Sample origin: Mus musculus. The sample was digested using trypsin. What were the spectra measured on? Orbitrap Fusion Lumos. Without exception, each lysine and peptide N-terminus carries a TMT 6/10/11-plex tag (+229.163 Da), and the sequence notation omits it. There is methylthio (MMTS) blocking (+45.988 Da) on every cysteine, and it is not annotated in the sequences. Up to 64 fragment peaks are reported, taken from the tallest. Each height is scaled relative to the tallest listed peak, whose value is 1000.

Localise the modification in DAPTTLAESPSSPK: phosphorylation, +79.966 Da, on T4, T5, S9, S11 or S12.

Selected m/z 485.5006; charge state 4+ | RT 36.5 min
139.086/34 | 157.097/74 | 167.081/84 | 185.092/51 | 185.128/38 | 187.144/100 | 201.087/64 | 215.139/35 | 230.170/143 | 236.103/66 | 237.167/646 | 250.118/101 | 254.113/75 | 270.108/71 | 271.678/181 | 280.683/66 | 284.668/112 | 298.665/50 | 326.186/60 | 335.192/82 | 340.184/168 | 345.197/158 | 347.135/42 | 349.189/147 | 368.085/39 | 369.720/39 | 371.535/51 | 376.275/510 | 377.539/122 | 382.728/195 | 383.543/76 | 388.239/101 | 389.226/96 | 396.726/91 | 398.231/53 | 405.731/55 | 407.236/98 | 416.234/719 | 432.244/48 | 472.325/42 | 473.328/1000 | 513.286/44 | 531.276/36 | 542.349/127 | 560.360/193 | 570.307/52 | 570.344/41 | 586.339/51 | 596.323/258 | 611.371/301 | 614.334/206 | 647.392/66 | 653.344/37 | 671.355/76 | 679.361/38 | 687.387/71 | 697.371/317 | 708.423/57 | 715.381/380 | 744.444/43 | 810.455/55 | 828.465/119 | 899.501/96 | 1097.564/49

S9 fits y(4) at 647.392 and y(5) at 744.444; the alternative, S11, fails to. The modification must be on S9, not on S12, to fit y(3)++ at 280.683, y(3) at 560.360 and y(4) at 647.392. Fits S9, not T5: b(5) at 715.381, b(6) at 828.465 and b(7) at 899.501. Assigned site S9: DAPTTLAES(+79.97)PSSPK.

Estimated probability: 99%
What each peak is:
376.275	y(1)
473.328	y(2)
237.167	y(2)++
560.360	y(3)
280.683	y(3)++
647.392	y(4)
744.444	y(5)
345.197	b(1)
416.234	b(2)
513.286	b(3)
614.334	b(4)
715.381	b(5)
828.465	b(6)
899.501	b(7)
542.349	y(3)-H2O
271.678	y(3)-H2O++
407.236	y(6)-H3PO4++
596.323	b(4)-H2O
697.371	b(5)-H2O
810.455	b(6)-H2O
1097.564	b(9)-H3PO4
388.239	a(2)
586.339	a(4)
687.387	a(5)
157.097	internal PS-CO
167.081	internal PS-H2O
185.092	internal PS
185.128	internal LA
187.144	internal TL-CO
201.087	internal AE
215.139	internal TL
368.085	internal AES(+79.97)
230.170	whole tag